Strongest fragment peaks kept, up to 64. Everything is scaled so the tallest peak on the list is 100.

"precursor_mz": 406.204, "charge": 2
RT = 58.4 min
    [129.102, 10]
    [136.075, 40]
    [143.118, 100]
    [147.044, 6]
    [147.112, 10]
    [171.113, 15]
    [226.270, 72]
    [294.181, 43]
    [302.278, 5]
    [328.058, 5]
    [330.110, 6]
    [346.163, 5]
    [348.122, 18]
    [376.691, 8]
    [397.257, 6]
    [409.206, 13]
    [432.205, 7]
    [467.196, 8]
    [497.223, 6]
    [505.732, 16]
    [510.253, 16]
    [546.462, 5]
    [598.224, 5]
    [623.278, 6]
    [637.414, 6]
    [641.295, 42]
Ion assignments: y1 147.112, y2 294.181, y3 409.206, y4 510.253, y5 641.295, b2 171.113, y1-H2O 129.102, a2 143.118, MTD-H2O internal 330.110, MTD internal 348.122
Assignment: GLMTDFK [99%]
PTMs: none
Chemical formula: C36H58N8O11S
Monoisotopic mass: 810.3946 Da
Backbone bonds with an ion: 5 of 6
Stretches of unproven order: G1-L2

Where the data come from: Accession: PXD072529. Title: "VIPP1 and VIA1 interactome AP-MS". Species listed for the study: Synechocystis sp. PCC 6803 and Chlamydomonas reinhardtii. The sample: extract: co-immunoprecipitation eluate, in-gel trypsin digest. Proteolysis was carried out with trypsin. Fragmentation used: HCD.